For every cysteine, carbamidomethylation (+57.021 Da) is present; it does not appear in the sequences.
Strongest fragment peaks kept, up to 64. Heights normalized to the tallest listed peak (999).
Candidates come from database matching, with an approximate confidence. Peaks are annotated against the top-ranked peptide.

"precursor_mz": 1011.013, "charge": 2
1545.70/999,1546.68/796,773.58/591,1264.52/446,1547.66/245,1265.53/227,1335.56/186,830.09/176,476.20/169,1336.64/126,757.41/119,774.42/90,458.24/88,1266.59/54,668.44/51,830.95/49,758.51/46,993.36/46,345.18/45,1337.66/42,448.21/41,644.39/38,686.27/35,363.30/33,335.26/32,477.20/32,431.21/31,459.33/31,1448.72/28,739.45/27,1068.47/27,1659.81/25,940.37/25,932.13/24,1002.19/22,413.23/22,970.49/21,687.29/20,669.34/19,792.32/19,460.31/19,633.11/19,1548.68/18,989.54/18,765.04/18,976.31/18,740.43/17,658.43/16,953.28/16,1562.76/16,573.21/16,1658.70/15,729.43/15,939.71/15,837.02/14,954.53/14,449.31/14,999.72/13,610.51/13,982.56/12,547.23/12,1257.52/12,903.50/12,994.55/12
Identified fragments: 940.37 (y8), 1068.47 (y9), 1264.52 (y11), 1335.56 (y12), 1448.72 (y13), 1545.70 (y14), 773.58 (y14(2+)), 830.09 (y15(2+)), 932.13 (y17(2+)), 363.30 (b4), 476.20 (b5), 573.21 (b6), 686.27 (b7), 757.41 (b8), 345.18 (b4-H2O), 458.24 (b5-H2O), 739.45 (b8-H2O), 448.21 (a5), 459.33 (b5-H2O M+1), 477.20 (b5 M+1), 687.29 (b7 M+1), 740.43 (b8-H2O M+1), 758.51 (b8 M+1), 1265.53 (y11 M+1), 1336.64 (y12 M+1), 1546.68 (y14 M+1)
Putative IDs:
1. SAGFIPIAPVQTESYSPEK [almost certain]
Chemical formula: C92H141N21O30; Theoretical neutral mass: 2020.0153 Da; Bond coverage: 8 of 18; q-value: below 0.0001; Source protein: Protein ABHD14A (CGI_10005008, K1QQU9); Residues: 185-203

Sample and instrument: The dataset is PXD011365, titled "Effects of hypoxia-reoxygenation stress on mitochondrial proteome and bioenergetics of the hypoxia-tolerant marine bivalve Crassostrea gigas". Sample source (organism): Magallana gigas. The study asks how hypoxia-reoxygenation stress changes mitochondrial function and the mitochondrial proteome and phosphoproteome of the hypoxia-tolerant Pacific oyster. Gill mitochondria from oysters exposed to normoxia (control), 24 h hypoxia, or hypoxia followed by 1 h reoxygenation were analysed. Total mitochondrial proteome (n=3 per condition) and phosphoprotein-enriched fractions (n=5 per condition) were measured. Conditions of this sample: material: gill mitochondria; extract: phosphoprotein-enriched mitochondrial proteins. The proteins had been digested by trypsin. Expect fragment mass errors of up to 0.5 m/z.